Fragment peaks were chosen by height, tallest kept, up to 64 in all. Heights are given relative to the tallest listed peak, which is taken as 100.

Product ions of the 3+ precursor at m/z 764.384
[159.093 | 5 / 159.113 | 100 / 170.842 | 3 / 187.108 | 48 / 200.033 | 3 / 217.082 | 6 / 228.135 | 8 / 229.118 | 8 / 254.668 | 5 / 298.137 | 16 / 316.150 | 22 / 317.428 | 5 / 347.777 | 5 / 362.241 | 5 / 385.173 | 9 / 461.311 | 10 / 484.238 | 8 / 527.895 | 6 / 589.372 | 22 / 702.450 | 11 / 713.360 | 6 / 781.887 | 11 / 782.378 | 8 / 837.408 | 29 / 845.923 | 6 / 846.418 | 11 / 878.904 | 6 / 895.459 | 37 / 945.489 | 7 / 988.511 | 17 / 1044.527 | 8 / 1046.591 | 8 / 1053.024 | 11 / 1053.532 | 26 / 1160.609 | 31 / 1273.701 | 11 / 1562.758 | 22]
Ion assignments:
- 159.113: a2
- 187.108: b2
- 895.459: y15^2+
- 1160.609: y10
- 837.408: y14-NH3^2+
- 1053.532: y18^2+ iso1
- 589.372: y5
- 316.150: b3
- 1562.758: y13
- 988.511: y17^2+
- 298.137: b3-H2O
- 781.887: y13^2+
- 1053.024: y18^2+
- 1273.701: y11
- 846.418: y14^2+ iso1
- 702.450: y6
- 461.311: y4
- 385.173: b4-H2O
- 484.238: b5-H2O
- 228.135: internal-VQ
- 1044.527: y18-NH3^2+
- 229.118: internal-VE
- 845.923: y14^2+
- 217.082: internal-ES
- 362.241: y3
Best match: SVESVVQC(cam)EIDEDVIQVSKK
P(correct): 99%
Calculated monoisotopic mass: 2290.1362 Da | Intensity explained: 88% | Residues the ladder does not order: S1-V2, S4-V5, C8-E9, D11-V14, S18-K20

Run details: Sample species: Homo sapiens. Sample conditions: run type: fraction series; strain: Hep3B; material: cells; health: hepatocellular carcinoma; method: Q Exactive, data-dependent LC-MS/MS; fraction: fraction 23. The data were collected using HCD fragmentation.